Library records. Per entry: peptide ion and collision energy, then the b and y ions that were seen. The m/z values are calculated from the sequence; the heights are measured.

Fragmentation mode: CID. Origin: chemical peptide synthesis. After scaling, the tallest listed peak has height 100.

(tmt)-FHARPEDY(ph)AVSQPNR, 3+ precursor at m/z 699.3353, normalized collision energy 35
#1 257.652 2 (b2++)
#2 289.162 1 (y2)
#3 293.171 1 (b3++)
#4 350.690 8 (y6++)
#5 371.222 35 (b4++)
#6 377.239 15 (b1)
#7 386.215 32 (y3)
#8 419.748 4 (b5++)
#9 484.269 34 (b6++)
#10 514.273 28 (y4)
#11 541.783 100 (b7++)
#12 565.237 2 (y9++)
#13 585.335 18 (b3)
#14 601.305 26 (y5)
#15 629.759 5 (y10++)
#16 663.297 31 (b8++)
#17 678.285 20 (y11++)
#18 698.816 1 (b9++)
#19 700.374 2 (y6)
#20 741.436 14 (b4)
#21 748.350 35 (b10++)
#22 756.336 5 (y12++)
#23 771.411 10 (y7)
#24 791.866 19 (b11++)
#25 838.489 5 (b5)
#26 855.896 38 (b12++)
#27 860.384 14 (y14++)
#28 904.422 3 (b13++)
#29 961.443 21 (b14++)
#30 967.531 2 (b6)
#31 1014.440 45 (y8)
#32 1082.558 3 (b7)
#33 1129.467 13 (y9)
#34 1258.510 2 (y10)
#35 1355.563 21 (y11)
#36 1495.693 1 (b10)

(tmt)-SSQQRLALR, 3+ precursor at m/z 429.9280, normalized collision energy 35
#1 175.119 47 (y1)
#2 236.666 4 (y4++)
#3 288.203 14 (y2)
#4 314.716 5 (y5++)
#5 317.202 7 (b1)
#6 359.240 71 (y3)
#7 378.746 8 (y6++)
#8 404.234 33 (b2)
#9 408.730 43 (b5++)
#10 442.775 4 (y7++)
#11 465.272 14 (b6++)
#12 472.324 52 (y4)
#13 486.291 8 (y8++)
#14 500.790 91 (b7++)
#15 532.293 33 (b3)
#16 557.333 100 (b8++)
#17 628.425 2 (y5)
#18 660.351 8 (b4)
#19 1000.574 1 (b7)

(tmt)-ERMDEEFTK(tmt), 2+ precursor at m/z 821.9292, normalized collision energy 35
#1 359.213 5 (b1)
#2 376.276 17 (y1)
#3 377.221 2 (y4++)
#4 381.194 1 (b4++)
#5 477.323 10 (y2)
#6 499.256 1 (y6++)
#7 515.314 7 (b2)
#8 624.392 29 (y3)
#9 634.295 6 (b8++)
#10 642.826 48 (y8++)
#11 646.354 4 (b3)
#12 753.434 25 (y4)
#13 761.381 100 (b4)
#14 882.477 77 (y5)
#15 890.424 17 (b5)
#16 997.504 7 (y6)
#17 1019.467 21 (b6)
#18 1128.544 13 (y7)
#19 1166.535 6 (b7)
#20 1267.583 6 (b8)
#21 1284.646 3 (y8)

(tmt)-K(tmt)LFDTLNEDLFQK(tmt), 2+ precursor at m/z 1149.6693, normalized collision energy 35
#1 376.276 10 (y1)
#2 504.334 10 (y2)
#3 587.428 19 (b1)
#4 651.403 10 (y3)
#5 700.512 10 (b2)
#6 710.416 1 (b8++)
#7 764.487 47 (y4)
#8 767.930 12 (b9++)
#9 824.472 4 (b10++)
#10 847.581 15 (b3)
#11 879.514 14 (y5)
#12 898.006 3 (b11++)
#13 962.035 11 (b12++)
#14 962.608 100 (b4)
#15 1008.556 6 (y6)
#16 1063.655 8 (b5)
#17 1122.599 10 (y7)
#18 1176.739 5 (b6)
#19 1235.683 6 (y8)
#20 1290.782 9 (b7)
#21 1336.731 63 (y9)
#22 1419.825 9 (b8)
#23 1451.758 11 (y10)
#24 1534.852 43 (b9)
#25 1598.826 9 (y11)
#26 1647.936 6 (b10)
#27 1711.910 11 (y12)
#28 1795.004 8 (b11)
#29 1923.063 8 (b12)

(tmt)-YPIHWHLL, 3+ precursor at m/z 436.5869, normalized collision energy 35
#1 132.102 2 (y1)
#2 245.186 9 (y2)
#3 353.195 16 (y5++)
#4 370.718 17 (b4++)
#5 382.245 2 (y3)
#6 393.234 43 (b1)
#7 463.758 6 (b5++)
#8 490.286 2 (b2)
#9 532.287 100 (b6++)
#10 568.324 15 (y4)
#11 588.829 55 (b7++)
#12 603.370 25 (b3)
#13 705.383 10 (y5)
#14 740.429 3 (b4)
#15 926.509 4 (b5)

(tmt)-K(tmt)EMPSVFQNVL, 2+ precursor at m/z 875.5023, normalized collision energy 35
#1 516.302 2 (b5++)
#2 565.836 5 (b6++)
#3 587.428 2 (b1)
#4 620.340 6 (y5)
#5 639.370 7 (b7++)
#6 703.399 22 (b8++)
#7 716.471 5 (b2)
#8 760.421 83 (b9++)
#9 809.955 100 (b10++)
#10 847.511 9 (b3)
#11 903.493 3 (y8)
#12 1031.596 2 (b5)
#13 1034.534 2 (y9)
#14 1130.664 7 (b6)
#15 1277.733 5 (b7)
#16 1405.791 2 (b8)

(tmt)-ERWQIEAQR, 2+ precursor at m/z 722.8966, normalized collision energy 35
#1 359.213 14 (b1)
#2 374.215 78 (y3)
#3 415.230 1 (b4++)
#4 471.772 5 (b5++)
#5 503.257 8 (y4)
#6 515.314 27 (b2)
#7 536.293 16 (b6++)
#8 543.794 100 (y8++)
#9 571.811 13 (b7++)
#10 616.341 23 (y5)
#11 635.841 71 (b8++)
#12 701.393 96 (b3)
#13 744.400 8 (y6)
#14 829.452 7 (b4)
#15 930.479 42 (y7)
#16 942.536 17 (b5)
#17 1071.578 99 (b6)
#18 1086.580 8 (y8)
#19 1142.616 13 (b7)
#20 1270.674 65 (b8)

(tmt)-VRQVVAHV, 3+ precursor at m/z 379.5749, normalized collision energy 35
#1 118.086 3 (y1)
#2 243.174 4 (b2++)
#3 255.145 2 (y2)
#4 307.203 1 (b3++)
#5 326.182 6 (y3)
#6 356.737 1 (b4++)
#7 406.271 5 (b5++)
#8 425.251 2 (y4)
#9 441.790 56 (b6++)
#10 510.319 100 (b7++)
#11 882.572 2 (b6)

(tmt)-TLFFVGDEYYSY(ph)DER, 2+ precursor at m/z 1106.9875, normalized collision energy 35
#1 331.218 7 (b1)
#2 419.188 2 (y3)
#3 444.302 22 (b2)
#4 591.370 40 (b3)
#5 602.713 2 (y8++)
#6 660.227 2 (y9++)
#7 662.218 4 (y4)
#8 688.738 1 (y10++)
#9 738.439 51 (b4)
#10 749.250 12 (y5)
#11 837.507 54 (b5)
#12 885.340 2 (y13++)
#13 894.529 16 (b6)
#14 912.313 26 (y6)
#15 941.882 3 (y14++)
#16 1009.556 100 (b7)
#17 1075.377 75 (y7)
#18 1138.598 26 (b8)
#19 1204.419 36 (y8)
#20 1301.661 26 (b9)
#21 1319.446 12 (y9)
#22 1376.468 66 (y10)
#23 1464.725 17 (b10)
#24 1475.536 23 (y11)
#25 1551.757 6 (b11)
#26 1622.605 26 (y12)
#27 1769.673 17 (y13)
#28 1794.786 4 (b12)
#29 1882.757 9 (y14)
#30 1909.813 32 (b13)

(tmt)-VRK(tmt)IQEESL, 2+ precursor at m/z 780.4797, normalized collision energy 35
#1 329.239 3 (b1)
#2 478.344 4 (b4++)
#3 485.340 3 (b2)
#4 542.374 16 (b5++)
#5 605.278 1 (y5)
#6 606.895 63 (b6++)
#7 616.364 4 (y8++)
#8 671.416 100 (b7++)
#9 714.932 53 (b8++)
#10 842.598 1 (b3)
#11 955.682 5 (b4)
#12 1075.620 6 (y7)
#13 1083.740 3 (b5)
#14 1212.783 2 (b6)
#15 1231.721 4 (y8)
#16 1341.825 2 (b7)